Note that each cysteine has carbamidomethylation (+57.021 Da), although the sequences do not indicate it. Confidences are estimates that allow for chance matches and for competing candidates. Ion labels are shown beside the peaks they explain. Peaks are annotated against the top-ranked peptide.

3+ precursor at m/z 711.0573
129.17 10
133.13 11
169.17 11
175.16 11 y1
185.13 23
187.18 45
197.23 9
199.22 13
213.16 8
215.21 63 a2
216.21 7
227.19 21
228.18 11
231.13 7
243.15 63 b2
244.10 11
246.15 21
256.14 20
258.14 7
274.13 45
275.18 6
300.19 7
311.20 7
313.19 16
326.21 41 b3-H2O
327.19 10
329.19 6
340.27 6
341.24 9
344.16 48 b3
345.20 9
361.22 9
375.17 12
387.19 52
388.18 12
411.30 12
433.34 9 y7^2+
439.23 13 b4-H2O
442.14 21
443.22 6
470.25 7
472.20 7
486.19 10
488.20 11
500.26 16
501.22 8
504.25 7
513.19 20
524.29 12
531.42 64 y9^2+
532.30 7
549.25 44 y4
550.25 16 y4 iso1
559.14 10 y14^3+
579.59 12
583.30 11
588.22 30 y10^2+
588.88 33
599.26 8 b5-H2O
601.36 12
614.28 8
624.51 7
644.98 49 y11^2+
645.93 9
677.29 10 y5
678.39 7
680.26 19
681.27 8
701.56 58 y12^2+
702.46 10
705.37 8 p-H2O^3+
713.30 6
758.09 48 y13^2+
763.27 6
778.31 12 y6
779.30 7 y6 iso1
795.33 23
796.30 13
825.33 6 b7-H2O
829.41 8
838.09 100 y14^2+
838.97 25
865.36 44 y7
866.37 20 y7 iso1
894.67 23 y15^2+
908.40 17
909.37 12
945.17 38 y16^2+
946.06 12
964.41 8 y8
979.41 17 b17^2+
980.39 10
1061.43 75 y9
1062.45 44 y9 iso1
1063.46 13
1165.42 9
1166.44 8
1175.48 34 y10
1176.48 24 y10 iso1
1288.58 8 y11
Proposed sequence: LETICLLINPVSTKPNYR
How sure: 99%
Runners-up: none close
Elemental formula: C95H159N25O28S
Calculated monoisotopic mass: 2130.1507 Da
Intensity explained: 54%
Bond coverage: 14 of 17
Protein match: Probable U2 small nuclear ribonucleoprotein A' (U2A, Q9V4Q8)
Location: 115-132
Taxon: Drosophila melanogaster
Measured neutral mass: 2130.150 Da

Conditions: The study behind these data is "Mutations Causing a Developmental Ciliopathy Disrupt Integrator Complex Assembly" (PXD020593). The study covers Drosophila melanogaster and Homo sapiens. Experimental condition: strain: S2. Proteins were cut into peptides with trypsin. Instrument used: Orbitrap Fusion. Expect fragment mass errors of up to 0.5 m/z.